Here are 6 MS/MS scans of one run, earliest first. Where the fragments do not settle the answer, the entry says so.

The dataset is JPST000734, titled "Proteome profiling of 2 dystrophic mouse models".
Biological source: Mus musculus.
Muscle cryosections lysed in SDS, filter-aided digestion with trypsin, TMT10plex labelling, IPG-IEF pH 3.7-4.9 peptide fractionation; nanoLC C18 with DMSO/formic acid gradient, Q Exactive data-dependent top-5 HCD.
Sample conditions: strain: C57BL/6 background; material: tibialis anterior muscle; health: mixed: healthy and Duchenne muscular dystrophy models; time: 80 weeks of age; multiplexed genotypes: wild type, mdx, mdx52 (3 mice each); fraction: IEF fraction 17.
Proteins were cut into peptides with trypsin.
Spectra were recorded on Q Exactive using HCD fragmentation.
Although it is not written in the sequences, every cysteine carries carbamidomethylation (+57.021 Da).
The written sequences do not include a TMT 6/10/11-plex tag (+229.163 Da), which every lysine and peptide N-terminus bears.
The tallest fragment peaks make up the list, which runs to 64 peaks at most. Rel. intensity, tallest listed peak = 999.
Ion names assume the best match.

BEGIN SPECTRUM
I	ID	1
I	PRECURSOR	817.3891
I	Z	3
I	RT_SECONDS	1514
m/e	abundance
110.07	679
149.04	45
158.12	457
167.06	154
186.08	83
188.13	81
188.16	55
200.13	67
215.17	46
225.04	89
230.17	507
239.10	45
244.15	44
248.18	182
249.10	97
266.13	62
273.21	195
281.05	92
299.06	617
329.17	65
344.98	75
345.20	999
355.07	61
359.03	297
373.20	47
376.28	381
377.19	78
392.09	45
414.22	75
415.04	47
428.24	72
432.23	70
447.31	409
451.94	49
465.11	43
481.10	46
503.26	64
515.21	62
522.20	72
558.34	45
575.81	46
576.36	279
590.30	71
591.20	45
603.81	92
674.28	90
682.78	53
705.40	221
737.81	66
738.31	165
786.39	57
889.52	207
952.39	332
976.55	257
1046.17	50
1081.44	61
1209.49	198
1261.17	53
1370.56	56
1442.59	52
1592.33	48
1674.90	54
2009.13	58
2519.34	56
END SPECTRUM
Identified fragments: b1 = 345.20, imm(H) = 110.07, tag ion = 230.17, y2 = 447.31, y1 = 376.28, b7 = 952.39, y3 = 576.36, y7 = 976.55, y4 = 705.40, y6 = 889.52, b9 = 1209.49, b2-H2O = 414.22, b4 = 590.30, b2 = 432.23, b11(2+) = 737.81, b3 = 503.26, int HQ = 266.13, y3-H2O = 558.34
Likeliest peptide: N[Deamidated]SASSCDQEHQSALEEAK
Estimated confidence: near certain, 99%
Residues the ladder does not order: S5-D7, Q8-E9, H10-Q11, A13-L14

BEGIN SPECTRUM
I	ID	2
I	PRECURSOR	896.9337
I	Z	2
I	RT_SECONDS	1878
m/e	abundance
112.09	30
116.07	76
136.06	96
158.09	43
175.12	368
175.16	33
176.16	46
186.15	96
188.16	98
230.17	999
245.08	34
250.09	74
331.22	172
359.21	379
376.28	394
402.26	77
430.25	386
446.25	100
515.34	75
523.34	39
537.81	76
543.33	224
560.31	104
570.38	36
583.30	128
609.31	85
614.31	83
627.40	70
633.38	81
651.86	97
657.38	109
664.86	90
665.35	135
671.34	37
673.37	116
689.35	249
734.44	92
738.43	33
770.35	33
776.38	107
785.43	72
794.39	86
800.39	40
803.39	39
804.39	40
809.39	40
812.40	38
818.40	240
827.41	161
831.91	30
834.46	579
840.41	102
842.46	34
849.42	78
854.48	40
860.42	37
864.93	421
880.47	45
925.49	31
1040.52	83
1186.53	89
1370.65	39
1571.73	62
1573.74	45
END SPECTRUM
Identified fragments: tag ion = 230.17, precursor-CH4SO(2+) = 864.93, b2 = 430.25, b1 = 359.21, y1 = 175.12, y5 = 689.35, b3 = 543.33, a1 = 331.22, b4 = 657.38, y4 = 560.31, y10-CH4SO = 1186.53, b8-CH4SO = 1040.52, a2 = 402.26, a3 = 515.34, b5 = 785.43, y1-NH3 = 158.09, y12-CH4SO = 1370.65, y5-H2O = 671.34, b6 = 842.46, b7-CH4SO = 925.49, imm(R-NH3) = 112.09
Likeliest peptide: EAINQGM[Oxidation]DEE[Methyl]LER
Estimated confidence: toss-up, 45%
Runners-up: EAINQGM[Oxidation]DEELE[Methyl]R (toss-up, 45%)
Too few site-determining ions to place the modification firmly.

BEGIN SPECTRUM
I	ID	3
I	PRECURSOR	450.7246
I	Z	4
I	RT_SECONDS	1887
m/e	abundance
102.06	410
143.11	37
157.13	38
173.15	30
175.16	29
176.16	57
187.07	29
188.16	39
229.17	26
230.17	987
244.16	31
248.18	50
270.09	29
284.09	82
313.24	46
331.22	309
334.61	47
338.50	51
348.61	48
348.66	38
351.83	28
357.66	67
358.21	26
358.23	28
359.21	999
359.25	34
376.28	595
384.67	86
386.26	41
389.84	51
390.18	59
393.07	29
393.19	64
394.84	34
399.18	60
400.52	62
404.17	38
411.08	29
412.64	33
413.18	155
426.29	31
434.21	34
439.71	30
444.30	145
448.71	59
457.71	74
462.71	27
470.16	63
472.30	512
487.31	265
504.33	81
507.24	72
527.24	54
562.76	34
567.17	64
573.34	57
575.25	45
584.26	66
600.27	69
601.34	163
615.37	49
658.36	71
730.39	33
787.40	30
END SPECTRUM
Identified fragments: b1 = 359.21, tag ion = 230.17, y1 = 376.28, b2 = 472.30, imm(E) = 102.06, a1 = 331.22, y2-NH3 = 487.31, b3 = 601.34, a2 = 444.30, y2 = 504.33, y5(2+) = 457.71, y6(2+) = 507.24, b4 = 658.36, y8(2+) = 600.27, y5-H2O(2+) = 448.71, a3 = 573.34, y3-H2O = 615.37, y7-H2O(2+) = 562.76, y1-NH3 = 359.25, y4-NH3 = 730.39, y2-NH3(2+) = 244.16, b5 = 787.40, int E[Cation:Ca]NE-H2O = 393.07, int E[Cation:Ca]NE = 411.08, int EG = 187.07
Likeliest peptide: ELEGEVENEQK with a calcium ion in place of two protons (+37.947 Da) (unlocalised)
Estimated confidence: very likely, 90%

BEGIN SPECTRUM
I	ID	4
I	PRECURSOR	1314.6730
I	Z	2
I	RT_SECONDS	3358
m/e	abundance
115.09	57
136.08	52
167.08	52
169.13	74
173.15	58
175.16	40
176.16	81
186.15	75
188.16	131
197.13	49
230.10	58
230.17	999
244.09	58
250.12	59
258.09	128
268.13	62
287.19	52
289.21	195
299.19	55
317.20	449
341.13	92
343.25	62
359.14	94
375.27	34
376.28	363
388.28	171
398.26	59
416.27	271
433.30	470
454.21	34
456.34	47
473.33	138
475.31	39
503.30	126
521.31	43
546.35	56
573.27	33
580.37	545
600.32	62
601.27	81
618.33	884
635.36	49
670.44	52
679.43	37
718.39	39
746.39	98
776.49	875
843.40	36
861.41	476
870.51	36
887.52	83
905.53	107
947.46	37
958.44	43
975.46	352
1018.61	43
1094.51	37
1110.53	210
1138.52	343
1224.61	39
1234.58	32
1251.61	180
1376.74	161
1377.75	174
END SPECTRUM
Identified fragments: tag ion = 230.17, b4 = 618.33, y5 = 776.49, y3 = 580.37, b6 = 861.41, y2 = 433.30, b1 = 317.20, y1 = 376.28, b7 = 975.46, b8 = 1138.52, b2 = 416.27, a8 = 1110.53, a1 = 289.21, b9 = 1251.61, y10 13C = 1377.75, a2 = 388.28, y10 = 1376.74, int PC = 258.09, b3 = 503.30, y6 = 905.53, b5 = 746.39, int PCT = 359.14, int PCT-H2O = 341.13, y6-H2O = 887.52, int PCTLE = 601.27, int PV-CO = 169.13, b4-H2O = 600.32, b2-H2O = 398.26, int DQ = 244.09, int PC-CO = 230.10, imm(Y) = 136.08, int PV = 197.13, b7-NH3 = 958.44, y7 = 1018.61, a3 = 475.31, a5 = 718.39, a7 = 947.46, y4 = 679.43, b6-H2O = 843.40, b9-NH3 = 1234.58
Likeliest peptide: SVSDQDNYIPCTLEPVFGK picked at isotope +1
Estimated confidence: near certain, 99%
Residues the ladder does not order: P10-T12

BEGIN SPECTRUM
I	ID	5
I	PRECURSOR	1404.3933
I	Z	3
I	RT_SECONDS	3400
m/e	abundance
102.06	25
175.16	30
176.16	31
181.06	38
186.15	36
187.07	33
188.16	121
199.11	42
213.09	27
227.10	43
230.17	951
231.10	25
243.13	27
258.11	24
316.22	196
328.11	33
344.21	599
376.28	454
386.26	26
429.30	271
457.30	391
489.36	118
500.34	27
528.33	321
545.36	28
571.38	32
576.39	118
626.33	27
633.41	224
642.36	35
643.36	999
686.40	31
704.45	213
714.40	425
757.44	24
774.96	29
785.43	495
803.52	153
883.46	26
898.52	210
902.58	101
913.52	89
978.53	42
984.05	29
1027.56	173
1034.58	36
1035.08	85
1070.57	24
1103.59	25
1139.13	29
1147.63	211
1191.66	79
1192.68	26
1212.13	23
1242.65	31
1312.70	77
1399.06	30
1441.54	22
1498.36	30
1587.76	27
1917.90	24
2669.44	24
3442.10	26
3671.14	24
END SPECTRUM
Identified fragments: b4 = 643.36, tag ion = 230.17, b1 = 344.21, b6 = 785.43, y1 = 376.28, b5 = 714.40, b2 = 457.30, b3 = 528.33, a2 = 429.30, y4 = 633.41, y5 = 704.45, y16(2+) = 1147.63, b7 = 898.52, a1 = 316.22, b8 = 1027.56, y6 = 803.52, y3 = 576.39, y2 = 489.36, y7 = 902.58, y12(2+) = 913.52, y14(2+) 13C = 1035.08, y9 = 1191.66, int EP = 227.10, int EP-CO = 199.11, y14(2+) = 1034.58, int AD = 187.07, b10 = 1242.65, a5 = 686.40, y10(2+) = 774.96, a3 = 500.34, b4-NH3 = 626.33, int IE = 243.13, b13 = 1587.76, int ET-H2O = 213.09, imm(E) = 102.06, int ET = 231.10, int ADA = 258.11, a6 = 757.44
Likeliest peptide: NLADAAIETNTEDSLEPELENYKCEVVAGSLK picked at isotope +1
Estimated confidence: near certain, 98%
Residues the ladder does not order: T9-N10, T11-D13, S14-E16, P17-E18, L19-E20, N21-Y22, C24-E25

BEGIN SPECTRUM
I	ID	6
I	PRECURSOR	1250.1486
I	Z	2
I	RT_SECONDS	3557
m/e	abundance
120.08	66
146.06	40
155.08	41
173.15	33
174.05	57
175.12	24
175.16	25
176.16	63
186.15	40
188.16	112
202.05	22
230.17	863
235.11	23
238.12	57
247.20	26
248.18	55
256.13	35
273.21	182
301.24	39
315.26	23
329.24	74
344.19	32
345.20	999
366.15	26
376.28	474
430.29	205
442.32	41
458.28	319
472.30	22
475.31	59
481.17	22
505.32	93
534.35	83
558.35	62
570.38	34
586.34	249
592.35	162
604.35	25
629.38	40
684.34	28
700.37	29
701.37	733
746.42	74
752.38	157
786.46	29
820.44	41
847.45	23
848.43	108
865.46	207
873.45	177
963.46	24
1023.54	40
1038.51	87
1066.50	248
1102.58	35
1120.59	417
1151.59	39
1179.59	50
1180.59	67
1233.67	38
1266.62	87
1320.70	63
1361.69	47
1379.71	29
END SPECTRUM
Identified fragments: b1 = 345.20, tag ion = 230.17, b4 = 701.37, y1 = 376.28, y8 = 1120.59, b2 = 458.28, b3 = 586.34, b6 = 1066.50, y5 = 865.46, a2 = 430.29, y3 = 592.35, y4 = 752.38, b5 = 848.43, y2 = 505.32, a6 = 1038.51, b8 = 1266.62, b7 13C = 1180.59, imm(F) = 120.08, y10 = 1320.70, a3 = 558.35, int PGT-H2O = 238.12, b7 = 1179.59, b9-H2O = 1361.69, int PG = 155.08, a5 = 820.44, y7 = 1023.54, a7 = 1151.59, y9 = 1233.67, y8-H2O = 1102.58, int PGT = 256.13, b9 = 1379.71, b4-NH3 = 684.34, int FW[Dioxidation] = 366.15, y5-H2O = 847.45, int DFW[Dioxidation] = 481.17
Likeliest peptide: DIQDFW[Dioxidation]ISLPGTLCSEK
Estimated confidence: very likely, 90%
Residues the ladder does not order: G11-T12